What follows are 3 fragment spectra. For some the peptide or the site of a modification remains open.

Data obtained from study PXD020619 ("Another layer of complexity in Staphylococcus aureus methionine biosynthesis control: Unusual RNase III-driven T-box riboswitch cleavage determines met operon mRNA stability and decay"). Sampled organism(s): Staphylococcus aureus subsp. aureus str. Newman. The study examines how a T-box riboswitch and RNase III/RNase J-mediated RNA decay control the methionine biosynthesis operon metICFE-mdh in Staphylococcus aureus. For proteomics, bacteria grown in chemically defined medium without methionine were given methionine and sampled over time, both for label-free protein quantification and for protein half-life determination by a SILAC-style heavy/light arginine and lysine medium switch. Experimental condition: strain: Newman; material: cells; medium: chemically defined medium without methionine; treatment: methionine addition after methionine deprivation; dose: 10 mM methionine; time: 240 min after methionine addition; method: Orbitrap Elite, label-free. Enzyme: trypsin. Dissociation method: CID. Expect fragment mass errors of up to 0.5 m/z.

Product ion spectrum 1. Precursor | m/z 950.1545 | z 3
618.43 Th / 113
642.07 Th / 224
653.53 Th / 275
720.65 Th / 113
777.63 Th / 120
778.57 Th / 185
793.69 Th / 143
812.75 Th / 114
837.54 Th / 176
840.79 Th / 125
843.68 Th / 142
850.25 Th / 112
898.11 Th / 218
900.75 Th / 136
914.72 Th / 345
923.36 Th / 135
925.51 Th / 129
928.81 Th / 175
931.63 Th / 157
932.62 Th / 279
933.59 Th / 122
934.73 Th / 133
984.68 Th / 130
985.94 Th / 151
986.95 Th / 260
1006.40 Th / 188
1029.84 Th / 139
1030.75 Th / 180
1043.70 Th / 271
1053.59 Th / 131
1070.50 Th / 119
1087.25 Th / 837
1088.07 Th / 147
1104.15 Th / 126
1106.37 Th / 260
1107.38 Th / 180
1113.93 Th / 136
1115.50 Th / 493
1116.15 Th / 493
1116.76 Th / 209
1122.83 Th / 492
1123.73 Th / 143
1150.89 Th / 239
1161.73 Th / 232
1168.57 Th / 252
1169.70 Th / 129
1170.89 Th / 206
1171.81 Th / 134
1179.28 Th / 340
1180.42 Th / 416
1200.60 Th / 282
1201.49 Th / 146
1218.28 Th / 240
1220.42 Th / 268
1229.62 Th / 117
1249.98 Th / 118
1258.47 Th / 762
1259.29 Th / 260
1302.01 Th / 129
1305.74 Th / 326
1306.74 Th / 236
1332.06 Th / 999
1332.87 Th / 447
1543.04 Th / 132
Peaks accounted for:
* 653.53 = y(11)(2+)
* 837.54 = y(7)
* 914.72 = b(8)
* 932.62 = y(16)(2+)
* 1053.59 = y(9)
* 1115.50 = y(20)(2+)
* 1168.57 = y(10)
* 1169.70 = y(10) iso1
* 1180.42 = y(21)(2+)
* 1229.62 = y(22)(2+)
* 1258.47 = y(23)(2+)
* 1305.74 = y(11)
* 1306.74 = y(11) iso1
* 1332.06 = y(24)(2+)
Ranking: {"K[+58.0055]FGVEPVVAINAFIHDTDAEVEYVK": "moderate"}

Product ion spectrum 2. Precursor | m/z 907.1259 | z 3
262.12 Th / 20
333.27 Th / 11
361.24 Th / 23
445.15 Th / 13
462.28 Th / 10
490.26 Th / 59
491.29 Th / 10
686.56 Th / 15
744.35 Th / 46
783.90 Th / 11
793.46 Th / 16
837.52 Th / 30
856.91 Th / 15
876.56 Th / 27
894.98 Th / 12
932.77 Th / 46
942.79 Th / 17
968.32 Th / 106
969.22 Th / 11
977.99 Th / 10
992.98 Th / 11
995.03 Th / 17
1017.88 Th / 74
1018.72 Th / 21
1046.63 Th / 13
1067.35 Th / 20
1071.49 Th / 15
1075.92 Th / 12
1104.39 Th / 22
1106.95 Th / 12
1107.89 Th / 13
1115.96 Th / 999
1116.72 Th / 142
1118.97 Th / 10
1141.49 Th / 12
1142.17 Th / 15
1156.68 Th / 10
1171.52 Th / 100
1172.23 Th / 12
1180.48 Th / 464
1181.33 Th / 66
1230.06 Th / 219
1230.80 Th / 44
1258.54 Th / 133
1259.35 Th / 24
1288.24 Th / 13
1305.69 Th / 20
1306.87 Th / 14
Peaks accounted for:
* 361.24 = b(3)
* 490.26 = b(4)
* 491.29 = b(4) iso1
* 744.35 = y(20)(3+)
* 837.52 = y(7)
* 932.77 = y(16)(2+)
* 968.32 = y(17)(2+)
* 1017.88 = y(18)(2+)
* 1067.35 = y(19)(2+)
* 1115.96 = y(20)(2+)
* 1171.52 = y(21)-H2O(2+) or y(21)-NH3(2+)
* 1180.48 = y(21)(2+)
* 1230.06 = y(22)(2+)
* 1258.54 = y(23)(2+)
* 1305.69 = y(11)
* 1306.87 = y(11) iso1
Ranking: {"[+57.0215]-FGVEPVVAINAFIHDTDAEVEYVK": "high"}

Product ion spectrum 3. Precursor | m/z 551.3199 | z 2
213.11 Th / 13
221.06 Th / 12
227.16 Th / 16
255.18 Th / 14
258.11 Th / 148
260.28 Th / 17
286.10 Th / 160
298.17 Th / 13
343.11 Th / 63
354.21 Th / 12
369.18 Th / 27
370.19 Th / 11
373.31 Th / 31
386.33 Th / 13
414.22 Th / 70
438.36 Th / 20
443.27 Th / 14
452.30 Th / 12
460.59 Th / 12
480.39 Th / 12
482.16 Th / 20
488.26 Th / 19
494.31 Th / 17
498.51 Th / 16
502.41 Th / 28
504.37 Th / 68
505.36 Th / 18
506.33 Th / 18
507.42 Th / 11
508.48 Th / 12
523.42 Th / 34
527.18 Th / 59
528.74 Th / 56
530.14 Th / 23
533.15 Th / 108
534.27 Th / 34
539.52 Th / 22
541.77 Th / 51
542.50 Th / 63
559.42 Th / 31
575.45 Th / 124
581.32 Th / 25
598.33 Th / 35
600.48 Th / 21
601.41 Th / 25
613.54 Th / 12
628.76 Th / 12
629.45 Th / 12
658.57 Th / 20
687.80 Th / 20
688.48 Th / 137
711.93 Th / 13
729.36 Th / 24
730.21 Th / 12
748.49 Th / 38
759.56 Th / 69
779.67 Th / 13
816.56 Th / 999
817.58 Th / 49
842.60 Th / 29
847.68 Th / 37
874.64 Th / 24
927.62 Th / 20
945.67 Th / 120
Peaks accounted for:
* 258.11 = a(2)
* 286.10 = b(2)
* 343.11 = b(3)
* 373.31 = y(3)
* 414.22 = b(4)
* 504.37 = y(4)
* 505.36 = y(4) iso1
* 527.18 = b(5)
* 542.50 = precursor-H2O(2+)
* 575.45 = y(5)
* 598.33 = b(6)
* 688.48 = y(6)
* 729.36 = b(7)
* 730.21 = b(7) iso1
* 759.56 = y(7)
* 816.56 = y(8)
* 817.58 = y(8) iso1
* 842.60 = b(8)
* 945.67 = y(9)
Ranking: {"[+57.0215]-VEGALAMILK": "moderate"}